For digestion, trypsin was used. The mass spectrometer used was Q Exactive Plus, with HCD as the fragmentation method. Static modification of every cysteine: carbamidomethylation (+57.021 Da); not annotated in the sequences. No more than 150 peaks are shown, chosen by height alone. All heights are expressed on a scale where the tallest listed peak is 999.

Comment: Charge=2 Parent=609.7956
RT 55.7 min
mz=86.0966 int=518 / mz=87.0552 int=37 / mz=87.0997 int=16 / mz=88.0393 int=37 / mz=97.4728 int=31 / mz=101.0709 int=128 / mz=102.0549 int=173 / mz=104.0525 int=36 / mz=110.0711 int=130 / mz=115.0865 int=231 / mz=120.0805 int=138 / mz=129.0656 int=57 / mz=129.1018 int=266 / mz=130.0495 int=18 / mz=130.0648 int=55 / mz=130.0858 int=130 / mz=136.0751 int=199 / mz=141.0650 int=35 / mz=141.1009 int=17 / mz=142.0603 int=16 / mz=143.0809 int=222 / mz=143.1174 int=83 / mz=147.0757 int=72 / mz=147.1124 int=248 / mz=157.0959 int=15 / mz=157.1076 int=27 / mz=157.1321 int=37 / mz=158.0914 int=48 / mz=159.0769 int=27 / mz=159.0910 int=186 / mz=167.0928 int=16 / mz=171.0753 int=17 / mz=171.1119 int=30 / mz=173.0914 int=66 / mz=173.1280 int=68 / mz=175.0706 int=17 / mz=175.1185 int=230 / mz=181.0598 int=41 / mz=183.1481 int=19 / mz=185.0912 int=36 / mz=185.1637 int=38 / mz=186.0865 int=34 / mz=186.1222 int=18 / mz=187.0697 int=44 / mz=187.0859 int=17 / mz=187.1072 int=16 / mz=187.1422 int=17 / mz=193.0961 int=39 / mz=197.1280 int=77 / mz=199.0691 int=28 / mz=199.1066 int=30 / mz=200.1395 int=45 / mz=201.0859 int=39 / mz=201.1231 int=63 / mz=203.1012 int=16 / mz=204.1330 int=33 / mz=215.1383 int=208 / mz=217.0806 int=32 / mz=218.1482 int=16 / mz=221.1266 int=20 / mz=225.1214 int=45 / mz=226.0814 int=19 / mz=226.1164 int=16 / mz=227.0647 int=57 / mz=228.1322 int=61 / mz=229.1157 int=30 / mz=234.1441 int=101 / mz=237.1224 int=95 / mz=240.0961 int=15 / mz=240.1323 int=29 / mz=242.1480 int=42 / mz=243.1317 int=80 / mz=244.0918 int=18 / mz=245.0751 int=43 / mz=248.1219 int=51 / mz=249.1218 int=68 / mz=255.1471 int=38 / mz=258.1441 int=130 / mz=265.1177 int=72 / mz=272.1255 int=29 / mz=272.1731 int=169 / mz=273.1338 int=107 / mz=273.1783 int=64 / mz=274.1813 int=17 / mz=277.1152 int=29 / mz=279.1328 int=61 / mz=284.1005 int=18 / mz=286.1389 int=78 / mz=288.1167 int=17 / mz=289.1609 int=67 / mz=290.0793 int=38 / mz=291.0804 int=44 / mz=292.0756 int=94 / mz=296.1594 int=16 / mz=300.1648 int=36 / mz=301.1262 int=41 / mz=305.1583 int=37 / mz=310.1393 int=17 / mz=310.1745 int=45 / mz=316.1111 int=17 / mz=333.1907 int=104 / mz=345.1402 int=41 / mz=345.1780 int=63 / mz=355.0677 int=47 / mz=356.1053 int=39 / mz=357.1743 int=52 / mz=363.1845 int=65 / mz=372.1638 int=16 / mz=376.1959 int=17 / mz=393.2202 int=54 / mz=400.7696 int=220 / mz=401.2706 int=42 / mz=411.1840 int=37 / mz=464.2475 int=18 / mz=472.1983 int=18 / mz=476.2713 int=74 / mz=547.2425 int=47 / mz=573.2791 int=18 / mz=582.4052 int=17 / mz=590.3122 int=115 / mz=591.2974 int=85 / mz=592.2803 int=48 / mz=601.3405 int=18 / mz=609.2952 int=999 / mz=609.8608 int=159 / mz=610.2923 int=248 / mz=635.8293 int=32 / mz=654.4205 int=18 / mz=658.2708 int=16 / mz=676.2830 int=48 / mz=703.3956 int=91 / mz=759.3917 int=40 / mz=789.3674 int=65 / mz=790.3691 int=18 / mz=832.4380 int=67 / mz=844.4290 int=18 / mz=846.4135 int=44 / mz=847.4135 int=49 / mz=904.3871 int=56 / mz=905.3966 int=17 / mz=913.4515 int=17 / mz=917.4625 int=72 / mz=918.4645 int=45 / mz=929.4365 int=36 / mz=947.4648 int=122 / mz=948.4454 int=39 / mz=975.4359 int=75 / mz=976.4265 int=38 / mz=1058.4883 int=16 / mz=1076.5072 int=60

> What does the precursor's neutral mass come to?
In daltons, 1217.577, from (m/z − 1.00728) × 2.

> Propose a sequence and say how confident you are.
* AAEDELNIESK, very strong

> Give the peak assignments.
86.0966 Imm-L/I | 87.0552 Imm-N | 87.0997 Imm-L/I 13C | 88.0393 Imm-D | 102.0549 Imm-E | 115.0865 a2 | 129.1018 y1-H2O | 130.0858 y1-NH3 | 143.0809 b2 | 147.1124 y1 | 234.1441 y2 | 272.1255 b3 | 316.1111 int AED | 345.1780 y3-H2O | 357.1743 int ELN | 363.1845 y3 | 476.2713 y4 | 590.3122 y5 | 703.3956 y6 | 832.4380 y7 | 947.4648 y8 | 1058.4883 y9-H2O | 1076.5072 y9

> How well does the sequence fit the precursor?
Computed m/z 609.7961, giving -0.7 ppm error.

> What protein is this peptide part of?
Mitochondrial inner membrane m-AAA protease component paraplegin (Spg7, Q3ULF4), residues 228 to 238.

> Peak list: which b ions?
b2 and b3.

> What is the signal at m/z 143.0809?
The peak at m/z 143.0809 belongs to b2, i.e. the first 2 residues (AA), charge 1+.